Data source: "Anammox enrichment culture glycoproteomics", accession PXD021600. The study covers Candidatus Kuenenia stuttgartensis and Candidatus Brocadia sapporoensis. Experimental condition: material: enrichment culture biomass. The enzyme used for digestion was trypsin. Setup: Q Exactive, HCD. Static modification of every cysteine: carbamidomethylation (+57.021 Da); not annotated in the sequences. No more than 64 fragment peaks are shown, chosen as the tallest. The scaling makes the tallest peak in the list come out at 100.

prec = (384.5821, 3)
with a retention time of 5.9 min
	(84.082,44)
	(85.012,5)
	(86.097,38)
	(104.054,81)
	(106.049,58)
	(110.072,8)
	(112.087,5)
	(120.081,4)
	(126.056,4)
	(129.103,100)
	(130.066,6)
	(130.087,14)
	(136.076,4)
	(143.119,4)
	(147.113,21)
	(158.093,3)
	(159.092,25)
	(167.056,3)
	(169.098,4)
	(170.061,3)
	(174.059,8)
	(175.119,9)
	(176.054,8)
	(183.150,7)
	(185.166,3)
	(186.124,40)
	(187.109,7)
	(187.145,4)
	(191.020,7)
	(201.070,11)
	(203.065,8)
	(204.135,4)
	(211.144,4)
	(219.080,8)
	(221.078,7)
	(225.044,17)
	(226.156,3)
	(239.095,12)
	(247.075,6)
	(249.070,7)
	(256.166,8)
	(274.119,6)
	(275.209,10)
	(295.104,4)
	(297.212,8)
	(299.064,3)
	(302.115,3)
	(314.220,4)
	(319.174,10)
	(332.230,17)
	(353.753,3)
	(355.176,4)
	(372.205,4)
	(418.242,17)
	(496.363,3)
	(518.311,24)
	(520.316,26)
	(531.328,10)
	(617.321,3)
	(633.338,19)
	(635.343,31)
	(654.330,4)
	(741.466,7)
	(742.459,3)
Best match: PKGKPIIVGSR
Reliability: 0.90
Mods: none
Formula: C52H94N16O13
Precursor error: +5.1 ppm
Backbone bonds with an ion: 6 of 10
Protein match: Porphobilinogen deaminase (HemC, Q1Q7D2)
Protein positions: 5-15
Protein's organism: Kuenenia stuttgartiensis
Measured neutral mass: 1150.724 Da
Matched peaks:
	(84.082,44) = immonium K-NH3
	(85.012,5) = n/a
	(86.097,38) = immonium L/I
	(104.054,81) = n/a
	(106.049,58) = n/a
	(110.072,8) = n/a
	(112.087,5) = immonium R-NH3
	(120.081,4) = n/a
	(126.056,4) = n/a
	(129.103,100) = n/a
	(130.066,6) = n/a
	(130.087,14) = n/a
	(136.076,4) = n/a
	(143.119,4) = n/a
	(147.113,21) = n/a
	(158.093,3) = y1-NH3
	(159.092,25) = n/a
	(167.056,3) = n/a
	(169.098,4) = n/a
	(170.061,3) = n/a
	(174.059,8) = n/a
	(175.119,9) = y1
	(176.054,8) = n/a
	(183.150,7) = n/a
	(185.166,3) = n/a
	(186.124,40) = n/a
	(187.109,7) = n/a
	(187.145,4) = n/a
	(191.020,7) = n/a
	(201.070,11) = n/a
	(203.065,8) = n/a
	(204.135,4) = n/a
	(211.144,4) = n/a
	(219.080,8) = n/a
	(221.078,7) = n/a
	(225.044,17) = n/a
	(226.156,3) = b2
	(239.095,12) = n/a
	(247.075,6) = n/a
	(249.070,7) = n/a
	(256.166,8) = n/a
	(274.119,6) = n/a
	(275.209,10) = n/a
	(295.104,4) = n/a
	(297.212,8) = n/a
	(299.064,3) = n/a
	(302.115,3) = n/a
	(314.220,4) = n/a
	(319.174,10) = y3
	(332.230,17) = n/a
	(353.753,3) = n/a
	(355.176,4) = n/a
	(372.205,4) = n/a
	(418.242,17) = y4
	(496.363,3) = n/a
	(518.311,24) = n/a
	(520.316,26) = n/a
	(531.328,10) = y5
	(617.321,3) = n/a
	(633.338,19) = n/a
	(635.343,31) = n/a
	(654.330,4) = n/a
	(741.466,7) = y7
	(742.459,3) = n/a